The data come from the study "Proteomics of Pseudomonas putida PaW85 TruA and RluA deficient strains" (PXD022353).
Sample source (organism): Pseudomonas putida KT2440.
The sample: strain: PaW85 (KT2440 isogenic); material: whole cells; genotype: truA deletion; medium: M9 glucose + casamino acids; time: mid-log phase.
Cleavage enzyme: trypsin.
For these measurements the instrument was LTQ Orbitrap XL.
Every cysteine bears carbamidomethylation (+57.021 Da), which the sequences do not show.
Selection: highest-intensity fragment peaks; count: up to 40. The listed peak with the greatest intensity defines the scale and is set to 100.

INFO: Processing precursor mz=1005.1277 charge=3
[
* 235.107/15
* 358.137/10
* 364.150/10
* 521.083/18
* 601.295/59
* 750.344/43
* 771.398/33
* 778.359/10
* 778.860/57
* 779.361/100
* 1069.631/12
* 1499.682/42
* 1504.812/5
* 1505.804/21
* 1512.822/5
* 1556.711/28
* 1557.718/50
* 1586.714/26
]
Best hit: NDQPVLVMGDMNISPQDCDIGIGPDNAK, uncertain
Observed mass: 3012.361 Da
Annotated peaks:
* 601.295 = y_6
* 771.398 = y_8 +GI
* 1499.682 = y_14
* 750.344 = y_14^2
* 1586.714 = y_15 +S
* 358.137 = b_3 +NDQ